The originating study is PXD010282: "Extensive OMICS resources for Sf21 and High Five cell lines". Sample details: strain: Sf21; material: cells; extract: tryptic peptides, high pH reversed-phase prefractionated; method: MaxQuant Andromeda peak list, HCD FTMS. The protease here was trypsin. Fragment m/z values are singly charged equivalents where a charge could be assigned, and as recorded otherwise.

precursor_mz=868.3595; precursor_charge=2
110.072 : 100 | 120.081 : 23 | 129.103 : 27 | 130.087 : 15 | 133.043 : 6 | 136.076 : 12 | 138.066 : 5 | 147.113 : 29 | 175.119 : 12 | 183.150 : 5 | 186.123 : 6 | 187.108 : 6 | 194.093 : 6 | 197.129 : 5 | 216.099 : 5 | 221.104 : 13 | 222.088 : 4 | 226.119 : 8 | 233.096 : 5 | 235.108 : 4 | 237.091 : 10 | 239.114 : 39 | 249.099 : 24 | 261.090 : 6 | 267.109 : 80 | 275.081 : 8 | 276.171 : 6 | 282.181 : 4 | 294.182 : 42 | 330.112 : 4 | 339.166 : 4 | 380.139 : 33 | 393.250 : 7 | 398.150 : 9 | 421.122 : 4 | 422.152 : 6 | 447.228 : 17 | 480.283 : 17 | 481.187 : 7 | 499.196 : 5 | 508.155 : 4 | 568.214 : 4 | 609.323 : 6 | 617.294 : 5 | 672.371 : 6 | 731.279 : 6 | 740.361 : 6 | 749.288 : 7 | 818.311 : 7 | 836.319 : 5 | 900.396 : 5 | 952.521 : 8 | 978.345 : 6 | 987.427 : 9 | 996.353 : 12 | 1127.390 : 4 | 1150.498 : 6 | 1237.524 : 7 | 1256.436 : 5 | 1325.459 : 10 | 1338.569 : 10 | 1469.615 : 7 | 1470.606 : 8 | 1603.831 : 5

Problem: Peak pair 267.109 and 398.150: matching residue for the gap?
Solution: Observed difference: 131.041. Matching residue: methionine (M). Residue mass: 131.040.

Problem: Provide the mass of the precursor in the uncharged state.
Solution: 1734.704 Da, i.e. (m/z − 1.00728) × 2.

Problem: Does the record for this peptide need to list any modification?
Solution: Yes. Modification list: carbamidomethylation on C8.

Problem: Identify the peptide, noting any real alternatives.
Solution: HEMTSYSC(+57.02)MESVFK 99%

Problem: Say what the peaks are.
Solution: 110.072 is immonium H, 120.081 is immonium F, 129.103 is y1-H2O, 130.087 is y1-NH3, 133.043 is immonium C(cam), 136.076 is immonium Y, 147.113 is y1, 187.108 is SV internal, 233.096 is MT internal, 239.114 is a2, 249.099 is b2-H2O, 261.090 is EM internal, 267.109 is b2, 276.171 is y2-H2O, 294.182 is y2, 380.139 is b3-H2O, 393.250 is y3, 398.150 is b3, 421.122 is C(+57.02)ME internal, 480.283 is y4, 481.187 is b4-H2O, 499.196 is b4, 508.155 is SC(+57.02)ME internal, 568.214 is b5-H2O, 609.323 is y5, 731.279 is b6-H2O, 740.361 is y6, 749.288 is b6, 818.311 is b7-H2O, 836.319 is b7, 900.396 is y7, 978.345 is b8-H2O, 987.427 is y8, 996.353 is b8, 1127.390 is b9, 1150.498 is y9, 1237.524 is y10, 1256.436 is b10, 1325.459 is b11-H2O, 1338.569 is y11, 1469.615 is y12, 1470.606 is y12 13C

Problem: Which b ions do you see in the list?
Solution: b2, b3, b4, b6, b7, b8, b9 and b10.

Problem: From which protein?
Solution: Syntaxin-18 (SFRICE_002473, A0A2H1VLK1, Spodoptera frugiperda), residues 627 to 640; the same sequence is also encoded elsewhere (other genes: 2).